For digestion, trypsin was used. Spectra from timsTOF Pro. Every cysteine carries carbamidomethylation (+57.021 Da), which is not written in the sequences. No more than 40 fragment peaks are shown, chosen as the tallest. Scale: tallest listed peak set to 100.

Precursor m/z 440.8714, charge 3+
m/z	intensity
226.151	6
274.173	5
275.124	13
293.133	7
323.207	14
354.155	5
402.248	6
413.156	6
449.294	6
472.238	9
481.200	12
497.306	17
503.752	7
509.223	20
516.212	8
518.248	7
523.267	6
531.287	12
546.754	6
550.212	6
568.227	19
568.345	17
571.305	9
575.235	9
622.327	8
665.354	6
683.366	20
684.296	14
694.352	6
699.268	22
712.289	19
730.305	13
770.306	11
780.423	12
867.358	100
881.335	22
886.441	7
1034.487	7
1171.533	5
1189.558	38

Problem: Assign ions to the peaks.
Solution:
| m/z | ion |
|---|---|
| 293.133 | y2 |
| 481.200 | y4 |
| 568.227 | y5 |
| 699.268 | y6 |
| 770.306 | y7 |
| 867.358 | y8 |
| 546.754 | y10²⁺ |
| 1189.558 | y11 |
| 622.327 | b6 |
| 275.124 | y2-H2O |
| 550.212 | y5-H2O |
| 1171.533 | y11-H2O |
| 323.207 | internal-PPK |
| 413.156 | internal-SGMH |

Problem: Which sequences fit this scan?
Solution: {"MPPKPAMSGMHH": "high, 99%"}
Probably co-isolated: TPDAPPGVK, 2+, precursor 441.24. Ions: y5 497.306, y6 568.345, y7 683.366, y8 780.423